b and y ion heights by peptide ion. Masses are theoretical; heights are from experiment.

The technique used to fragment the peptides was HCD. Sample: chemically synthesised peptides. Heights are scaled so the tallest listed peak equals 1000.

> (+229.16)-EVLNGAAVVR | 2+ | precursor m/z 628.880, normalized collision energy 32
175.12 | 760 y1+
274.19 | 40 y2+
359.21 | 580 b1+
373.26 | 30 y3+
444.29 | 50 y4+
458.28 | 370 b2+
571.37 | 310 b3+
572.35 | 480 y6+
685.41 | 170 b4+
686.39 | 520 y7+
742.43 | 270 b5+
799.48 | 460 y8+
813.47 | 390 b6+
884.50 | 1000 b7+
898.55 | 640 y9+
983.57 | 630 b8+
1082.64 | 410 b9+

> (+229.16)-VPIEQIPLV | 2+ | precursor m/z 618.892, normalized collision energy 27
231.17 | 50 y2+
328.22 | 950 y3+
441.31 | 30 y4+
539.38 | 60 b3+
668.42 | 70 b4+
796.48 | 430 b5+
908.55 | 40 y8+
909.56 | 1000 b6+

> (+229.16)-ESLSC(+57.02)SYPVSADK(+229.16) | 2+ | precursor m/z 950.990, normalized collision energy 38
359.21 | 370 b1+
376.28 | 1000 y1+
446.24 | 380 b2+
491.30 | 170 y2+
559.33 | 220 b3+
562.34 | 120 y3+
646.36 | 160 b4+
649.37 | 270 y4+
748.44 | 30 y5+
806.39 | 130 b5+
845.49 | 470 y6+
893.42 | 250 b6+
1008.56 | 60 y7+
1056.49 | 190 b7+
1095.59 | 40 y8+
1153.54 | 20 b8+
1252.61 | 40 b9+
1255.62 | 30 y9+
1339.64 | 10 b10+
1342.65 | 40 y10+
1525.70 | 20 b12+
1542.77 | 10 y12+

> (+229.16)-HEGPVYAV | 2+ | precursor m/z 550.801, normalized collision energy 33
118.09 | 50 y1+
189.12 | 150 y2+
325.68 | 200 b4++
352.19 | 40 y3+
367.23 | 70 b1+
375.21 | 1000 b5++
456.74 | 430 b6++
492.26 | 130 b7++
496.27 | 70 b2+
553.29 | 250 b3+
650.35 | 20 b4+
749.41 | 380 b5+
912.48 | 100 b6+
983.51 | 30 b7+

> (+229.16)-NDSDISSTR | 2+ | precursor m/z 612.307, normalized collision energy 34
175.12 | 370 y1+
276.17 | 60 y2+
344.21 | 110 b1+
363.20 | 40 y3+
450.23 | 60 y4+
459.24 | 400 b2+
546.27 | 60 b3+
563.31 | 970 y5+
661.30 | 1000 b4+
678.34 | 30 y6+
765.37 | 270 y7+
774.38 | 150 b5+
861.42 | 120 b6+
880.40 | 70 y8+
948.45 | 70 b7+
1049.49 | 60 b8+

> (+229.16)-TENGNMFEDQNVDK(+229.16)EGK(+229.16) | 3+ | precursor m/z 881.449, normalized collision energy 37
331.22 | 170 b1+
376.28 | 140 y1+
433.30 | 440 y2+
460.30 | 1000 y4++
517.82 | 150 y5++
562.34 | 240 y3+
567.35 | 100 y6++
574.30 | 150 b3+
624.37 | 110 y7++
631.32 | 110 b4+
688.40 | 490 y8++
745.37 | 400 b5+
745.91 | 120 y9++
810.44 | 70 y10++
876.41 | 400 b6+
883.97 | 70 y11++
919.60 | 170 y4+
949.49 | 30 y12++
1023.48 | 100 b7+
1034.62 | 140 y5+
1041.00 | 50 b14++
1092.04 | 80 y15++
1105.53 | 100 b15++
1133.69 | 60 y6+
1152.52 | 110 b8+
1156.57 | 40 y16++
1247.74 | 30 y7+
1267.55 | 240 b9+
1375.79 | 40 y8+
1395.60 | 30 b10+
1723.74 | 50 b13+

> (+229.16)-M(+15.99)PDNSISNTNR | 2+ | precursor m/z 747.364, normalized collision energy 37
175.12 | 640 y1+
289.16 | 120 y2+
377.21 | 730 b1+
390.21 | 210 y3+
504.25 | 90 y4+
559.27 | 70 y10++
589.29 | 110 b3+
591.28 | 230 y5+
703.33 | 50 b4+
704.37 | 120 y6+
790.36 | 110 b5+
791.40 | 190 y7+
903.44 | 50 b6+
905.44 | 990 y8+
990.48 | 30 b7+
1020.47 | 90 y9+
1117.52 | 1000 y10+

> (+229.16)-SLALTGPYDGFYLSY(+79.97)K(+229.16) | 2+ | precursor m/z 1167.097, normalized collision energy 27
317.20 | 130 b1+
376.28 | 190 y1+
430.29 | 230 b2+
501.32 | 400 b3+
614.41 | 570 b4+
619.31 | 100 y2+
706.34 | 240 y3+
715.46 | 600 b5+
772.48 | 310 b6+
781.36 | 10 y10++
809.87 | 20 y11++
819.42 | 150 y4+
860.40 | 20 y12++
916.94 | 10 y13++
952.46 | 10 y14++
982.48 | 160 y5+
1009.00 | 30 y15++
1032.59 | 80 b8+
1129.55 | 50 y6+
1147.62 | 910 b9+
1186.57 | 1000 y7+
1204.64 | 40 b10+
1301.60 | 70 y8+
1351.71 | 80 b11+
1464.66 | 30 y9+
1514.77 | 60 b12+
1561.72 | 140 y10+
1618.74 | 240 y11+
1627.86 | 70 b13+
1714.89 | 20 b14+
1719.79 | 150 y12+
1832.87 | 50 y13+
1903.91 | 40 y14+
1957.92 | 20 b15+

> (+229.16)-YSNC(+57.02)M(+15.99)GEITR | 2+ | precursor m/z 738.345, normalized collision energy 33
175.12 | 1000 y1+
276.17 | 160 y2+
389.25 | 610 y3+
393.23 | 740 b1+
480.27 | 220 b2+
575.31 | 200 y5+
594.31 | 210 b3+
722.35 | 60 y6+
754.34 | 260 b4+
882.38 | 60 y7+
901.37 | 80 b5+
958.40 | 60 b6+
996.42 | 90 y8+
1083.46 | 180 y9+
1087.44 | 230 b7+
1200.52 | 110 b8+
1301.57 | 60 b9+

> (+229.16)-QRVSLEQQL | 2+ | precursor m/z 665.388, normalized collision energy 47
132.10 | 539 y1+
260.16 | 77 y2+
350.72 | 615 b4++
358.23 | 615 b1+
407.26 | 212 b5++
471.78 | 1000 b6++
514.33 | 346 b2+
535.81 | 327 b7++
599.84 | 58 b8++
613.40 | 96 b3+
700.43 | 250 b4+
813.51 | 173 b5+
942.56 | 577 b6+
1070.62 | 96 b7+